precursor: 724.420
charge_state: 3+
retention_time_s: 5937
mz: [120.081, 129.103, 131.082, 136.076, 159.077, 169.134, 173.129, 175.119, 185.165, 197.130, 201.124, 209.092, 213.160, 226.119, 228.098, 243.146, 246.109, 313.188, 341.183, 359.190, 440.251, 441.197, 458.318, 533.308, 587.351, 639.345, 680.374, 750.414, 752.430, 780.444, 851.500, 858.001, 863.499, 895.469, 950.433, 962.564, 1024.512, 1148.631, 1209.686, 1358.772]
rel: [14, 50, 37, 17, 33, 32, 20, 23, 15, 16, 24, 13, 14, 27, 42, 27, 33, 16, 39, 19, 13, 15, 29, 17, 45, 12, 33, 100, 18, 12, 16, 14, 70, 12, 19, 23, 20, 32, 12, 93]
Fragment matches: {"a2+": 131.082, "Y immonium": 136.076, "b2+": 159.077, "int. SL-CO": 173.129, "y1+": 175.119, "int. LV-CO": 185.165, "int. SL": 201.124, "int. LV": 213.160, "b3-H2O+": 228.098, "int. NK": 243.146, "b3+": 246.109, "b4-H2O+": 341.183, "b4+": 359.190, "b5-H2O+": 440.251, "y5+": 587.351, "y6+": 750.414, "y7+": 863.499, "y8+": 962.564, "y10+": 1148.631, "b12+": 1209.686, "y12+": 1358.772}
Sequence: SASLVINKPIGEVLYEAVLR 0.99
Elemental formula: C99H167N25O29 | Theoretical neutral mass: 2170.2362 Da | Intensity explained: 66% | Backbone bonds with an ion: 10 of 19 | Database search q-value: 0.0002 | Observed mass: 2170.238 Da | Stretches of unproven order: S1-A2, V5-K8, P9-I10, G11-E12, E16-L19

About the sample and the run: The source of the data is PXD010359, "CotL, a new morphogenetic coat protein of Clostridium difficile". Origin (species): Clostridioides difficile 630. The peptides come from proteins digested with trypsin. Acquisition: HCD on Q Exactive HF.